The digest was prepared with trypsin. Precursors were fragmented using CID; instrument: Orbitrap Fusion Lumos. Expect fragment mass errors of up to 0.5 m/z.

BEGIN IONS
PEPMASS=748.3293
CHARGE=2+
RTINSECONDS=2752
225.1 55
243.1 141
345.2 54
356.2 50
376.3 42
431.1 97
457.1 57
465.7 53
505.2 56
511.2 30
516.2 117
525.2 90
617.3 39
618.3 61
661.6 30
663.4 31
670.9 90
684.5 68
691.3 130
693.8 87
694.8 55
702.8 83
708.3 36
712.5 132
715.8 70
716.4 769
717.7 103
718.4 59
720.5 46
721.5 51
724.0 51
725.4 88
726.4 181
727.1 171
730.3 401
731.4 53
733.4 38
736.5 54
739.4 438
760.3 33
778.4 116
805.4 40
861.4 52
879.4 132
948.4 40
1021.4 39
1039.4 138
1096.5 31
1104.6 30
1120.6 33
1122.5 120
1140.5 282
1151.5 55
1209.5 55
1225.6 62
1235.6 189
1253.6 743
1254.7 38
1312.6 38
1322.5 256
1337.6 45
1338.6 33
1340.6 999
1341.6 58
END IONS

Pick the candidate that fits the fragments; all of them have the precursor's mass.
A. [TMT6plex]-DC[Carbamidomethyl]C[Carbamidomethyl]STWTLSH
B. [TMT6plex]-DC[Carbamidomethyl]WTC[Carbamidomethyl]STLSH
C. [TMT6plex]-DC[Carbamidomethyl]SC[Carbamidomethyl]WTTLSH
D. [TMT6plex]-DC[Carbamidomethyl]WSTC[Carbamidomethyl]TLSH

Choose D, [TMT6plex]-DC[Carbamidomethyl]WSTC[Carbamidomethyl]TLSH.

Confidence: 0.99
Assignments: 225.1 (y(2)-H2O) | 243.1 (y(2)) | 345.2 (b(1)) | 356.2 (y(3)) | 457.1 (y(4)) | 505.2 (b(2)) | 617.3 (y(5)) | 663.4 (a(3)) | 691.3 (b(3)) | 718.4 (y(6)) | 739.4 (prec-H2O^2) | 760.3 (b(4)-H2O) | 778.4 (b(4)) | 805.4 (y(7)) | 861.4 (b(5)-H2O) | 879.4 (b(5)) | 1021.4 (b(6)-H2O) | 1039.4 (b(6)) | 1122.5 (b(7)-H2O) | 1140.5 (b(7)) | 1151.5 (y(9)) | 1225.6 (a(8)) | 1235.6 (b(8)-H2O) | 1253.6 (b(8)) | 1254.7 (b(8) M+1) | 1312.6 (a(9)) | 1322.5 (b(9)-H2O) | 1340.6 (b(9)) | 1341.6 (b(9) M+1)